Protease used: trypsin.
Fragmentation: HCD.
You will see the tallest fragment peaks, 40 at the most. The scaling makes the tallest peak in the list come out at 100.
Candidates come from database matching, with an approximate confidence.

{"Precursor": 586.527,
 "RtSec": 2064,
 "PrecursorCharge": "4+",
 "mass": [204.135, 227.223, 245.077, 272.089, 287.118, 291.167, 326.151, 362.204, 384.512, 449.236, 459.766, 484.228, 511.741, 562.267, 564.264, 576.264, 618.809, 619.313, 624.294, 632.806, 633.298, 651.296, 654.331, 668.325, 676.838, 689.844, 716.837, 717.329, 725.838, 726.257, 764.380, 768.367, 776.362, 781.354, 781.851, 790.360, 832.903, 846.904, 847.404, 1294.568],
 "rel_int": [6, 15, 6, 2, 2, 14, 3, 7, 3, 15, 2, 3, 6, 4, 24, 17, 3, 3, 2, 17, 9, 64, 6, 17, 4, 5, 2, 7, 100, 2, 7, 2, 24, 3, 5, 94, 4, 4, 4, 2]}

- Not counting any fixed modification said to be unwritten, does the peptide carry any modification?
  Modified: yes (deamidation on N16).

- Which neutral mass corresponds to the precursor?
  2342.079 Da, found by subtracting 1.00728 from the m/z and multiplying the difference by 4.

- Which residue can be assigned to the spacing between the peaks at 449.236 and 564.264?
  The gap comes to 115.028. The residue that fits is asparagine (N) with deamidation, residue mass 115.027.

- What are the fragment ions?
  - y_2, 204.135
- internal-DE, 245.077
- y_3, 291.167
- y_7^2, 326.151
- y_4, 362.204
- b_9^3, 384.512
- y_5, 449.236
- b_12^3, 484.228
- b_8^2, 511.741
- y_6, 564.264
- b_9^2, 576.264
- b_10-NH3^2, 624.294
- b_10^2, 632.806
- y_7, 651.296
- b_11^2, 668.325
- b_12-H2O^2, 716.837
- b_12-NH3^2, 717.329
- b_12^2, 725.838
- y_8, 764.380
- b_13-H2O^2, 781.354
- b_13-NH3^2, 781.851
- b_13^2, 790.360
- b_14^2, 846.904
- b_14^2 iso1, 847.404

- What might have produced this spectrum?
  {"RHAEQERDELADEISN[Deamidated]SASGK": "near certain"}

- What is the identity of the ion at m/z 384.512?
  m/z 384.512 is assigned as b_9^3, that is, the first 9 residues (RHAEQERDE), charge 3+.

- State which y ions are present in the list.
  y2, y3, y4, y5, y6, y7 and y8.

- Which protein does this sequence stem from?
  Myosin-10 isoform X1 (myh10, A0A8M3BA62), residues 1745 to 1765.